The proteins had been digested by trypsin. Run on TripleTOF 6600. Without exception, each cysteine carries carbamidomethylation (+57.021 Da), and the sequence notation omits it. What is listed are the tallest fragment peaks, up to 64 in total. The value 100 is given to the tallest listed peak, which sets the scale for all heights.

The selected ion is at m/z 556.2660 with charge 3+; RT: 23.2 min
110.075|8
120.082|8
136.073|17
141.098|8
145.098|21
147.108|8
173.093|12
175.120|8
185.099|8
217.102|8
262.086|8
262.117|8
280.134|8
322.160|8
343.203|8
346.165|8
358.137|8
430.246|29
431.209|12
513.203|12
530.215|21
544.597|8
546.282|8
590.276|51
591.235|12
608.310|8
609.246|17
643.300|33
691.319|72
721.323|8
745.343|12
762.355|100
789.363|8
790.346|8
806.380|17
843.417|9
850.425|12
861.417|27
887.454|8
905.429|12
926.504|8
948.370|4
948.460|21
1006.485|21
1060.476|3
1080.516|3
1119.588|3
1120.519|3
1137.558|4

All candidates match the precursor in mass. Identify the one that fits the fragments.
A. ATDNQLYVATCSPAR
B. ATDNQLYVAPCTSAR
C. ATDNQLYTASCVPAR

It's A: ATDNQLYVATCSPAR. Matched b and y fragment ions: 15 for A, 12 for B and 9 for C.

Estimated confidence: 99%
Peak identities:
145.098 a_2
173.093 b_2
175.120 y_1
262.086 TC internal
343.203 y_3
346.165 y_6²⁺
358.137 DNQ internal
430.246 y_4
431.209 y_8²⁺
513.203 b_5-NH3
530.215 b_5
590.276 y_5
643.300 b_6
691.319 y_6
745.343 y_7-NH3
762.355 y_7
789.363 y_14-H2O²⁺
806.380 b_7
843.417 y_8-H2O
861.417 y_8
905.429 b_8
1006.485 y_9-H2O
1060.476 b_10-NH3
1137.558 y_10